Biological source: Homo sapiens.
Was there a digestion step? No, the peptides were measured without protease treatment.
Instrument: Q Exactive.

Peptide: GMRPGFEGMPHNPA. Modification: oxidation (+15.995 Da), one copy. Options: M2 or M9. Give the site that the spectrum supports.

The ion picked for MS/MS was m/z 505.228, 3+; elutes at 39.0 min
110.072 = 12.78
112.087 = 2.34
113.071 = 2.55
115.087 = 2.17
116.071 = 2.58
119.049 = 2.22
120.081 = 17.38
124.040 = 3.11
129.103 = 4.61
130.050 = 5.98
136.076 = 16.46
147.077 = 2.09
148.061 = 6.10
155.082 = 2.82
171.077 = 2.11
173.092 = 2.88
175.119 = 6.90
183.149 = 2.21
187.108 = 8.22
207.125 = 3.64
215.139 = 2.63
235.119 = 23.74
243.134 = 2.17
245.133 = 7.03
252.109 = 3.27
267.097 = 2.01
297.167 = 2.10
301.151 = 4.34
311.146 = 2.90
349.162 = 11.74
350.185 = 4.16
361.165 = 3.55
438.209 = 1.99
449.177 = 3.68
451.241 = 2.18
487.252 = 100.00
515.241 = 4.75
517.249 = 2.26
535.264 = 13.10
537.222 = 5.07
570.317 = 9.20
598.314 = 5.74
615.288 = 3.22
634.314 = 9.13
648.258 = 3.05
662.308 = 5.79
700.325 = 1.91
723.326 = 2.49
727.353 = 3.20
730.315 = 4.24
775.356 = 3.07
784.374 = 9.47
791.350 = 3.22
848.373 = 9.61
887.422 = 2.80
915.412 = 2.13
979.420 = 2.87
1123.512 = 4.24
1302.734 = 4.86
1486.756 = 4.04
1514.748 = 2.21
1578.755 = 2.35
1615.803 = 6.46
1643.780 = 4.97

Site assignment: M2 (GM[Oxidation]RPGFEGMPHNPA). There is a fit between b5+ at 515.241, b6+ at 662.308 and b8+ at 848.373 and M2, and none between b5+ at 515.241, b6+ at 662.308 and b8+ at 848.373 and M9.

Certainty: near certain
What each peak is: 120.081 imm. F; 535.264 y5+; 110.072 imm. H; 349.162 int PHN; 848.373 b8+; 784.374 b8-CH4SO+; 634.314 a6+; 187.108 y2+; 662.308 b6+; 598.314 b6-CH4SO+; 515.241 b5+; 301.151 y3+; 361.165 b3+; 791.350 b7+; 727.353 b7-CH4SO+; 979.420 b9+; 723.326 y7+; 112.087 imm. R-NH3; 451.241 b5-CH4SO+; 915.412 b9-CH4SO+; 297.167 b3-CH4SO+; 438.209 y4+